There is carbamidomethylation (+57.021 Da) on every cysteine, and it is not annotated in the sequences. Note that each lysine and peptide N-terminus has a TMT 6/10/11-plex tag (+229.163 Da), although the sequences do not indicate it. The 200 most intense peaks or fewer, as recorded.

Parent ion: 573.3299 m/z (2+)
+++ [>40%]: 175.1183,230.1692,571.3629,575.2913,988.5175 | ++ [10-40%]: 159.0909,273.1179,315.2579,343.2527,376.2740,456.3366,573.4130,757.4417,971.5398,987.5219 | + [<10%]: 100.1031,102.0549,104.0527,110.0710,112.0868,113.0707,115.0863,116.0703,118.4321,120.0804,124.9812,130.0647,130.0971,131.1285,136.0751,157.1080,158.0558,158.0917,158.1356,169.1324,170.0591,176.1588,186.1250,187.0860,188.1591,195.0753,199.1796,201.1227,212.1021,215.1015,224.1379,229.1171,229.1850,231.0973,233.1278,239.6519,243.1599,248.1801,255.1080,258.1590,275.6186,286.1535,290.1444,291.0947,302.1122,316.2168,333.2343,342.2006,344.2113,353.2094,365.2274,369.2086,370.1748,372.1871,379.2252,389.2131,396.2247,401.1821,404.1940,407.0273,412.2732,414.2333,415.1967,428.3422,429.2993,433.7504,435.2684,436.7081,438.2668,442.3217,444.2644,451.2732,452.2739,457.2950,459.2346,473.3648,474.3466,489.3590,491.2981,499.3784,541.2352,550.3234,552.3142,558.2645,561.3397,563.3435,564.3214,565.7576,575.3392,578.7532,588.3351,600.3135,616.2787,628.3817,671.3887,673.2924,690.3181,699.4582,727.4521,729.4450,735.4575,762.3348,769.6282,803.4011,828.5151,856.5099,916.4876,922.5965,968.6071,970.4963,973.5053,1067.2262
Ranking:
1) LLDWVDR - 0.99
PTMs: only the fixed ones
Monoisotopic mass: 1144.6443 Da
Error: +0.8 ppm
Explained intensity: 64%
Backbone bonds with an ion: 6 of 6
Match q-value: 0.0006
Species: Nematostella vectensis
Fragment matches: [(175.1183, "y(1)"), (571.3629, "b(3)"), (575.2913, "y(4)"), (230.1692, "whole tag"), (343.2527, "b(1)"), (757.4417, "b(4)"), (159.0909, "imm W"), (971.5398, "b(6)"), (315.2579, "a(1)"), (456.3366, "b(2)"), (273.1179, "y(2)-NH3"), (803.4011, "y(6)"), (112.0868, "imm R-NH3"), (158.0917, "y(1)-NH3"), (856.5099, "b(5)"), (729.4450, "a(4)"), (690.3181, "y(5)"), (258.1590, "int WV-CO"), (302.1122, "int DW"), (558.2645, "y(4)-NH3"), (290.1444, "y(2)"), (286.1535, "int WV"), (415.1967, "int LDW"), (372.1871, "y(3)-NH3"), (389.2131, "y(3)"), (428.3422, "a(2)"), (828.5151, "a(5)"), (673.2924, "y(5)-NH3"), (564.3214, "precursor-H2O²⁺"), (157.1080, "y(1)-H2O"), (215.1015, "int VD"), (401.1821, "int DWV"), (229.1171, "int LD"), (201.1227, "int LD-CO")]

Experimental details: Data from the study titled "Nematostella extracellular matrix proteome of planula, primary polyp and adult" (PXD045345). Biological source: Nematostella vectensis. Sample details: material: decellularized mesoglea (extracellular matrix). Protease for the digest: trypsin. Instrument used: Q Exactive.